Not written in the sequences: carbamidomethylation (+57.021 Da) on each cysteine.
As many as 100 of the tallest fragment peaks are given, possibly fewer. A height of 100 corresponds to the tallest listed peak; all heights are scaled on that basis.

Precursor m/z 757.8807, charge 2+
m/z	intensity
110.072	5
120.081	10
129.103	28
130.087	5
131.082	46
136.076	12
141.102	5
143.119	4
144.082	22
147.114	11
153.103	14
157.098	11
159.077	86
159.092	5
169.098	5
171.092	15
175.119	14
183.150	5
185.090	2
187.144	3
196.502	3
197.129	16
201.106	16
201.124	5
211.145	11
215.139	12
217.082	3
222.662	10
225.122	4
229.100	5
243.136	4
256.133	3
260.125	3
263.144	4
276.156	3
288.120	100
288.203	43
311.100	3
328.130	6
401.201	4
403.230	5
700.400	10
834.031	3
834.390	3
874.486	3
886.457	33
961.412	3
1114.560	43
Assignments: 175.119 y1 +R; 288.203 y2 +I; 403.230 y3 +D; 886.457 y8; 1114.560 y10 +PM; 159.077 b2 +SA; 288.120 b3 +E; 401.201 b4 +I; 131.082 a2; 260.125 a3; 141.102 int PA-CO; 169.098 int PA; 183.150 int IP-CO; 201.106 int PM-CO; 201.124 int SL; 211.145 int IP; 215.139 int EI-CO; 225.122 int EI-H2O; 229.100 int PM; 243.136 int EI
Rank 1: SAEIPMPASLDDIR
Certainty: 99%
Chemical formula: C64H107N17O23S
Monoisotopic mass: 1513.7446 Da
Precursor mass error: +1.5 ppm
Bond coverage: 7 of 13
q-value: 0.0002
Taxon: Sordaria macrospora
Measured neutral mass: 1513.747 Da
Residues whose order the peaks leave open: S1-A2, P5-M6, P7-D11

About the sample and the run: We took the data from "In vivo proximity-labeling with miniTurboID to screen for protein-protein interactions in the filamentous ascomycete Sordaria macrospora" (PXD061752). Species sampled: Sordaria macrospora. Conditions of this sample: material: mycelium, biotin affinity-enriched proteins; medium: Biomalt maize medium. Proteolysis was carried out with trypsin. Mass spectrometer: Q Exactive HF. Fragment peaks have been charge-reduced to 1+ wherever their charge could be determined.